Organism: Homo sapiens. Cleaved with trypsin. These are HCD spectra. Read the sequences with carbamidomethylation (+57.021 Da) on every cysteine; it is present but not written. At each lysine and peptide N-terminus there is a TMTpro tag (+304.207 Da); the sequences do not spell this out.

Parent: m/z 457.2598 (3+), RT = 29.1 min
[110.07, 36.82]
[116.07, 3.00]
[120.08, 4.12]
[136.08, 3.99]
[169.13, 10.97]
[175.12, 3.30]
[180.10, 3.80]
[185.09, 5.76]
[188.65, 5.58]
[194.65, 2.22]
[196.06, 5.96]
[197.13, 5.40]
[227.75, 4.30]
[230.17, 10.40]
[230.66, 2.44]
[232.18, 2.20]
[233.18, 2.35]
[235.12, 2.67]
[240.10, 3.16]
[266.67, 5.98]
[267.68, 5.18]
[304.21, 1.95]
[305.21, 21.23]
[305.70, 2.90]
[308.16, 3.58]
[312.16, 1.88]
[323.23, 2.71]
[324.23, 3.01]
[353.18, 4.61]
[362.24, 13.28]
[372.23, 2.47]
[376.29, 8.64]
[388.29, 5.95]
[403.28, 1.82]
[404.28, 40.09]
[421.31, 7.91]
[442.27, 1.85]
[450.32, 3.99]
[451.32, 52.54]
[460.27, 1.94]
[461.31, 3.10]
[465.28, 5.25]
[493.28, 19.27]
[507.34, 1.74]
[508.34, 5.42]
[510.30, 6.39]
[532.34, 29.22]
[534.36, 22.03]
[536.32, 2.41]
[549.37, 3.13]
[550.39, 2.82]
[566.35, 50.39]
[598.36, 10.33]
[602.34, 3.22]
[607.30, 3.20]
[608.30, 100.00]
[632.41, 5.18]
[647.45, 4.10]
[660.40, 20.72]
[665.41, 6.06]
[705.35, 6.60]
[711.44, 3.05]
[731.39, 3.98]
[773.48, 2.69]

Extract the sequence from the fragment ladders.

The 3+ precursor ion, m/z 457.2598, has neutral mass 1368.758 Da.

y ions read from the C-terminal end; the starting point is water plus a proton (19.018):
y1 451.32: +432.30 = K(+304.21)
y2 566.35: +115.03 = D
y3 665.41: +99.06 = V
Between the last y ion and the whole peptide (MH+): 704.35 = residues left unassigned

The b series goes from the N-terminus, and its starting value is a proton (1.007):
b1 362.24: +361.23 = G with the terminal +304.21
b2 493.28: +131.04 = M
b3 608.30: +115.02 = D
b4 705.35: +97.05 = P
MH+ less water exceeds the last b ion by 646.40, corresponding to residues left unassigned

Peptide: GMDPVDK | calculated mass: 1368.757 Da.

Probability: 99%
Ions assigned: internal PV-CO at 169.13; internal PV at 197.13; intact tag at 305.21; internal DPV at 312.16; b1+ at 362.24; y1+ at 451.32; a2+ at 465.28; b2+ at 493.28; y2+ at 566.35; b3+ at 608.30; y3+ at 665.41; b4+ at 705.35